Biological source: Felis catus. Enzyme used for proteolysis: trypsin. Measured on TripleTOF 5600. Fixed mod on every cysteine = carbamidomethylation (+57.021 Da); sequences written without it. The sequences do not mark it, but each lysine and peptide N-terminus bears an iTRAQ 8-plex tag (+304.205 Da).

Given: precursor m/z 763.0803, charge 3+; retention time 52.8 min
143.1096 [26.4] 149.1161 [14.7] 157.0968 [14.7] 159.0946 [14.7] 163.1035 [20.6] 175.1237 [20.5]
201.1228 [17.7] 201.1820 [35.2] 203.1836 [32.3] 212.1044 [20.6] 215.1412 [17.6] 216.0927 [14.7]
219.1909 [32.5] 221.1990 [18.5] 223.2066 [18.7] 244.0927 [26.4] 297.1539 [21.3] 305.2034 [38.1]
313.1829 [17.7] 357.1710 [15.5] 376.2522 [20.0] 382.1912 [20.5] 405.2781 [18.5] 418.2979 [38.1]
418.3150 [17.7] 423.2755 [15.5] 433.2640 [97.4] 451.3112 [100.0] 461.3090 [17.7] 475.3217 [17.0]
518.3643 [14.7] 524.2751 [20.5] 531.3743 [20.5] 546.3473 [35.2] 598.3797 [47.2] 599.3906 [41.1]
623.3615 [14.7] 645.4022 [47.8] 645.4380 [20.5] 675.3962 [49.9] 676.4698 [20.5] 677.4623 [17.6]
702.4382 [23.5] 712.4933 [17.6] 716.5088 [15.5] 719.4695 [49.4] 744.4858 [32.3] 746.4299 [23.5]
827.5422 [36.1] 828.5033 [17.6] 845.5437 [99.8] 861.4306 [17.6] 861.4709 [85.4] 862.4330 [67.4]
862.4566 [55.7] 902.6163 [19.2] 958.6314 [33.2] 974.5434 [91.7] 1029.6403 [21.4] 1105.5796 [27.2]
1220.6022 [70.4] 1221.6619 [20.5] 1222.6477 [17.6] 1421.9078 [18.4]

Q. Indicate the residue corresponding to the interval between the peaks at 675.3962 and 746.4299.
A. They sit 71.0337 apart, and that matches alanine (A) (residue mass 71.0371).

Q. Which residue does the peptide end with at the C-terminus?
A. Lysine (K)

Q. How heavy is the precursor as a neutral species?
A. By the relation M = (m/z − 1.00728) × 3, M is 2286.219 Da.

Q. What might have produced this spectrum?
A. QLEADIMDINEIFK (99%)

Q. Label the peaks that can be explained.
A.
mz,ion
451.3112,y1
598.3797,y2
433.2640,b1
546.3473,b2
675.3962,b3
746.4299,b4
861.4709,b5
974.5434,b6
1105.5796,b7
1220.6022,b8
862.4566,y12-H2O^2
405.2781,a1
518.3643,a2
357.1710,int(INE)

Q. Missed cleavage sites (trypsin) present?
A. No, none.